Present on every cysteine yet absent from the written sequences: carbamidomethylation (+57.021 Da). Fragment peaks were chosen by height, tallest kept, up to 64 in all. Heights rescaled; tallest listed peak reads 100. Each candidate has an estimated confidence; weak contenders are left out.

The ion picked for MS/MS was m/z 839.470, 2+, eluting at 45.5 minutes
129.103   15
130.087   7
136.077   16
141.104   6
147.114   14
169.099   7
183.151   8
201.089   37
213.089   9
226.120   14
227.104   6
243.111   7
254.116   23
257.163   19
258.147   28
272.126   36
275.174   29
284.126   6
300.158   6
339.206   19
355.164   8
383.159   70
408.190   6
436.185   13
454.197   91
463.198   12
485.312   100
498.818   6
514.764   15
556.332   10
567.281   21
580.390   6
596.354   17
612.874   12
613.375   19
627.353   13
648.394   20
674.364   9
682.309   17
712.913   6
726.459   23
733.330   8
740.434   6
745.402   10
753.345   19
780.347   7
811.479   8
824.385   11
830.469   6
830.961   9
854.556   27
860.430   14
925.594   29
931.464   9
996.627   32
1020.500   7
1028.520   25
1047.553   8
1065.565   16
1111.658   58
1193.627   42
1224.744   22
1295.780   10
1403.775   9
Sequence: [Gln->pyro-Glu]-QAAEALDAAKLKQPIQ
Match probability: 0.55
Also possible: [Gln->pyro-Glu]-QAAEALDAAKKLQPIQ (prob. 0.20); something else (prob. 0.25)
The peaks leave doubt about the order of one residue pair.
Precursor neutral mass: 1676.925 Da
Peak annotations (first sequence): 613.375: y5, 726.459: y6, 854.556: y7, 925.594: y8, 996.627: y9, 498.818: y9^2, 1111.658: y10, 556.332: y10^2, 1224.744: y11, 612.874: y11^2, 1295.780: y12, 648.394: y12^2, 712.913: y13^2, 254.116: b3, 383.159: b4, 454.197: b5, 567.281: b6, 682.309: b7, 753.345: b8, 824.385: b9, 1065.565: b11, 339.206: y3-H2O, 436.185: b5-H2O, 1047.553: b11-H2O, 226.120: a3, 355.164: a4, 830.469: precursor-H2O^2, 830.961: precursor-NH3^2, 201.089: int. AE, 257.163: int. KQ, 272.126: int. AAE, 300.158: int. ALD

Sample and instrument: organism=Homo sapiens. Precursor fragmentation: HCD.